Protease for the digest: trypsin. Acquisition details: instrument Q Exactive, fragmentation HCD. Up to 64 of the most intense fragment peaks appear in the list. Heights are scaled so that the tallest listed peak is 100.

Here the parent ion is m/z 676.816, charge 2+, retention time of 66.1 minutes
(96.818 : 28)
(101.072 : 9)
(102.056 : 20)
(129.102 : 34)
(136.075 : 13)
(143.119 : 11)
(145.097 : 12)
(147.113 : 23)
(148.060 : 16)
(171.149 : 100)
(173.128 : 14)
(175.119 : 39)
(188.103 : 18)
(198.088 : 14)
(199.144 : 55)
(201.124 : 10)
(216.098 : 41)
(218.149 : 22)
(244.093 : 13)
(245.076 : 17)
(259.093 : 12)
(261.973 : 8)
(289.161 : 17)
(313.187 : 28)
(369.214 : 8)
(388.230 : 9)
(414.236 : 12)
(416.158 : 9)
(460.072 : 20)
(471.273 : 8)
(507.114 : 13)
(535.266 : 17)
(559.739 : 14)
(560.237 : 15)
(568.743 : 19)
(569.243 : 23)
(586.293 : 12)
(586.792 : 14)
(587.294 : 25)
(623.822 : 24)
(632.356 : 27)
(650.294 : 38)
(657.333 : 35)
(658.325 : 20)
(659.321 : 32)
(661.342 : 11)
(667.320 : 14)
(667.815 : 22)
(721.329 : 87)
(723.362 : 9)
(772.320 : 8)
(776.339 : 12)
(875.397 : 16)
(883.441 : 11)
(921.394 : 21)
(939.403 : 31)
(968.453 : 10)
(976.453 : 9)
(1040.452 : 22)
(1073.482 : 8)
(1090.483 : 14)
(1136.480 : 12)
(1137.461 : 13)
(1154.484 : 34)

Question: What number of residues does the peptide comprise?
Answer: Residues: 11.

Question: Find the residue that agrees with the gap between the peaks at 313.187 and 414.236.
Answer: Difference 101.049, in line with threonine (T) (residue mass 101.048).

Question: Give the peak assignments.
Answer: {"y1": 175.119, "y2": 289.161, "y3": 388.230, "y4": 535.266, "y5": 650.294, "y6": 721.329, "y7": 939.403, "y8": 1040.452, "y9": 1154.484, "b2": 199.144, "b3": 313.187, "b4": 414.236, "y5-CH4SO": 586.293, "y6-CH4SO": 657.333, "y7-CH4SO": 875.397, "y7-H2O": 921.394, "y8-CH4SO": 976.453, "y9-H2O": 1136.480, "y9-NH3": 1137.461, "y9-H2O++": 568.743, "y9-NH3++": 569.243, "a2": 171.149, "prec-H2O++": 667.815, "int NT-CO": 188.103, "int NT-H2O": 198.088, "int NT": 216.098}

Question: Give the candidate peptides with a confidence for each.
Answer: VVNTW[+31.9898]ADM[+15.9949]VNR [0.90]

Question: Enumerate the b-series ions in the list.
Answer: b2, b3 and b4.

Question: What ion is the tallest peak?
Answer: m/z 171.149 is a2: the first 2 residues (VV), charge 1+, minus CO.